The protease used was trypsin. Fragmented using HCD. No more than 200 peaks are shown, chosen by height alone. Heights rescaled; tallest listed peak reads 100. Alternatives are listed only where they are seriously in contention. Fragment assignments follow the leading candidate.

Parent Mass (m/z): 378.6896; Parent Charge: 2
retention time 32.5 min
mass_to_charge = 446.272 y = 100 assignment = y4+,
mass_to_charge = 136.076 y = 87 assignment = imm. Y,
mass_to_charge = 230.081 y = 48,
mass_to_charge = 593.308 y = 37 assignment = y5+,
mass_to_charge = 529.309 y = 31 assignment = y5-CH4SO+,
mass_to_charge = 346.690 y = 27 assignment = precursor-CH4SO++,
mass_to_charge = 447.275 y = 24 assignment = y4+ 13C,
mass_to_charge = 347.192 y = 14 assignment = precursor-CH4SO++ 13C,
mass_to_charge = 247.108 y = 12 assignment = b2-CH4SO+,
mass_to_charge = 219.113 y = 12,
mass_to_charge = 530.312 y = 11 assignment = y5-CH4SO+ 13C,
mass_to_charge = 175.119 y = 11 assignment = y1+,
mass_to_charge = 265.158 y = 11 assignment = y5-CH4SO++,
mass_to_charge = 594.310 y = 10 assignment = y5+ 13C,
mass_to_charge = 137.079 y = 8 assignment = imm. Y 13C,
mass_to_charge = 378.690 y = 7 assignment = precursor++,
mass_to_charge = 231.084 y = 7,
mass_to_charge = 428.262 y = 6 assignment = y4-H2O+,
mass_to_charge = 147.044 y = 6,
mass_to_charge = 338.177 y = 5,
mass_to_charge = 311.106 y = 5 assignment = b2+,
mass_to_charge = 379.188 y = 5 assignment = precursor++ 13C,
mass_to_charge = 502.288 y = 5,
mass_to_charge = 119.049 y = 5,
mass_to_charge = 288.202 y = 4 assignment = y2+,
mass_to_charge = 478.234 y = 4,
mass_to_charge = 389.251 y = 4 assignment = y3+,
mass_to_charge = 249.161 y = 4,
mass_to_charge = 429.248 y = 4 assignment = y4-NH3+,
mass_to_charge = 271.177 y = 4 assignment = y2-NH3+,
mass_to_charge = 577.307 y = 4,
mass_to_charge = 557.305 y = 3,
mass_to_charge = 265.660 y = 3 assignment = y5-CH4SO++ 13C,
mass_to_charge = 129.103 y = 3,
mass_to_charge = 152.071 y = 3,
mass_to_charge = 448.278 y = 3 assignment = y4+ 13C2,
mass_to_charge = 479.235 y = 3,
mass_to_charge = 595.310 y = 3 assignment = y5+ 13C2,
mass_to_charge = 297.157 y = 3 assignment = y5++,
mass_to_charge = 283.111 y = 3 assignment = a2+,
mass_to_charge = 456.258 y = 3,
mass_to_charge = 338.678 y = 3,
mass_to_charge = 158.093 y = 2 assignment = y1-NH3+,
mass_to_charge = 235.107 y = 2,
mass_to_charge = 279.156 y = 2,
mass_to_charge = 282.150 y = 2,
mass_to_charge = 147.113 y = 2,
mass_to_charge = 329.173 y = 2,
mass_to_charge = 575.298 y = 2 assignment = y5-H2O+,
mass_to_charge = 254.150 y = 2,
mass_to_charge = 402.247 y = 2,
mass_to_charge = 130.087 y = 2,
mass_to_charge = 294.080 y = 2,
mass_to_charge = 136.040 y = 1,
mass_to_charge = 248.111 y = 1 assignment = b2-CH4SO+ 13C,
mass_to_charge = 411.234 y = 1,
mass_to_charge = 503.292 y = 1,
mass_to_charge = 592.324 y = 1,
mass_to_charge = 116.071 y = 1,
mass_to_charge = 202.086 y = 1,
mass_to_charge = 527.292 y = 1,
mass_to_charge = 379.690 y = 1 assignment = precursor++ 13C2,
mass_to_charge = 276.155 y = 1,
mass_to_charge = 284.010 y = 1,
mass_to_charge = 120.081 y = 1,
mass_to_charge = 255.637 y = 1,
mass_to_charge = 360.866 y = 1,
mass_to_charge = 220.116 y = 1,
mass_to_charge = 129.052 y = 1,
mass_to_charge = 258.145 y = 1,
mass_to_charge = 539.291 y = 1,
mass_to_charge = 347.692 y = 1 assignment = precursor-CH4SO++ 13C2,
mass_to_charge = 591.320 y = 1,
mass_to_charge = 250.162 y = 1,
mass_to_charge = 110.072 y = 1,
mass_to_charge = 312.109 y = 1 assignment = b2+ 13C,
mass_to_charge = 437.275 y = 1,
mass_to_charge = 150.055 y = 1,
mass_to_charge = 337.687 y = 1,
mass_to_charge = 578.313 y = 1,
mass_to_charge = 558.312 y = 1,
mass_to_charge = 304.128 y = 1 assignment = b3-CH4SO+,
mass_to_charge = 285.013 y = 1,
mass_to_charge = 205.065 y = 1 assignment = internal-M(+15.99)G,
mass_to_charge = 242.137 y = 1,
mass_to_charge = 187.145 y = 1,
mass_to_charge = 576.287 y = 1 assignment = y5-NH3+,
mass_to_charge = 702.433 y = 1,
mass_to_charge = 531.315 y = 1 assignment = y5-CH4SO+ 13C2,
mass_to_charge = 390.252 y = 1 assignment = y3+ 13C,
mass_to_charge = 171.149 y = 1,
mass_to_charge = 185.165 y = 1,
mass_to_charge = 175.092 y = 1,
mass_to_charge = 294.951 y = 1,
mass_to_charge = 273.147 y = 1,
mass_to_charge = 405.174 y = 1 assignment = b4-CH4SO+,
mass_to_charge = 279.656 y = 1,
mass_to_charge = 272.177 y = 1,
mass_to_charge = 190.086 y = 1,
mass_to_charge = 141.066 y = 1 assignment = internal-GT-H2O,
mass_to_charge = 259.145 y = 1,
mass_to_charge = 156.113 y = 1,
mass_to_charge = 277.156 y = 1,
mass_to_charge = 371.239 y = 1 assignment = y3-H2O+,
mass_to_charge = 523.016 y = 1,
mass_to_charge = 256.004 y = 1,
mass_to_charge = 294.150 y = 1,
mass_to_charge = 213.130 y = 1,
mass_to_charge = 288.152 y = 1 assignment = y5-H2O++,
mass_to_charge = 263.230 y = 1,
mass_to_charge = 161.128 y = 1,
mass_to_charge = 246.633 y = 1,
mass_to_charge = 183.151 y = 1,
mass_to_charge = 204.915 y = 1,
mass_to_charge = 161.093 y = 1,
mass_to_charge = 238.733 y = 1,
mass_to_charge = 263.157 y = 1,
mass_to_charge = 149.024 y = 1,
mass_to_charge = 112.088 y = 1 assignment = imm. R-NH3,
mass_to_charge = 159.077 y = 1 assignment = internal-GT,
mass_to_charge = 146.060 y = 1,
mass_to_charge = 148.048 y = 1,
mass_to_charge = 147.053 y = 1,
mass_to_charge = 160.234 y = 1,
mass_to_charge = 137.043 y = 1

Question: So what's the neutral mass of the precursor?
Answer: Applying (m/z − 1.00728) × 2 yields 755.365 Da.

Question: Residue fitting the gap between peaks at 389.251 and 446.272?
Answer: Subtraction gives 57.021, which matches the residue mass of glycine (G) (57.021).

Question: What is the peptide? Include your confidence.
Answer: YM(+15.99)GTLR 0.99

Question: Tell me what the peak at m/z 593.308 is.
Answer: m/z 593.308 is identified as y5+, representing the last 5 residues (MGTLR), charge 1+.